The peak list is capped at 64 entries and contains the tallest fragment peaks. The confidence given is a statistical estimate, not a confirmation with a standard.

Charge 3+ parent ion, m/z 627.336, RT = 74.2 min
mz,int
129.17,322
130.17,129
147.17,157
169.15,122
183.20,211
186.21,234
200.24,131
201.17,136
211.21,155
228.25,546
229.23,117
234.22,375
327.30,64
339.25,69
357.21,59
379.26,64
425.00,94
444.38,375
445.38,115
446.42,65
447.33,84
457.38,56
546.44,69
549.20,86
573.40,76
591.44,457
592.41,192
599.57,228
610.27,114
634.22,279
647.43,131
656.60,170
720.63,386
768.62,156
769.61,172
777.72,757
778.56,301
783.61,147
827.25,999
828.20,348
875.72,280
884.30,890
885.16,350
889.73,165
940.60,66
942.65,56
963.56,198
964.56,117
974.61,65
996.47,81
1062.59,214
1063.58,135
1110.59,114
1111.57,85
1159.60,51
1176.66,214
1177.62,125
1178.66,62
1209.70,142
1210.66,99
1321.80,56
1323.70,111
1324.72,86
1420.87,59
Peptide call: INVNEITRFSDFPLSK 0.99
Intensity explained: 51% | From protein: Probable ATP-dependent RNA helicase DDX10 (DDX10, Q13206) | Neutral mass: 1878.986 Da
Marked peaks: y1-18 (129.17), y1 (147.17), a2 (200.24), b2-17 (211.21), b2 (228.25), y2 (234.22), b3 (327.30), y4 (444.38), y4 isotope (445.38), y9^2+ (549.20), y5-18 (573.40), y5 (591.44), y5 isotope (592.41), y10^2+ (599.57), y12^2+ (720.63), y13-18^2+ (768.62), y13^2+ (777.72), y14^2+ (827.25), y15^2+ (884.30)

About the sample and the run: Origin (species): Homo sapiens. Conditions of this sample: strain: HEK293T; material: cells; extract: GFP-Trap immunoprecipitate, on-bead tryptic digest. Digestion of the proteins employed trypsin. Spectra were recorded on Orbitrap Fusion using HCD fragmentation. MS2 resolution: low (0.5 m/z tolerance).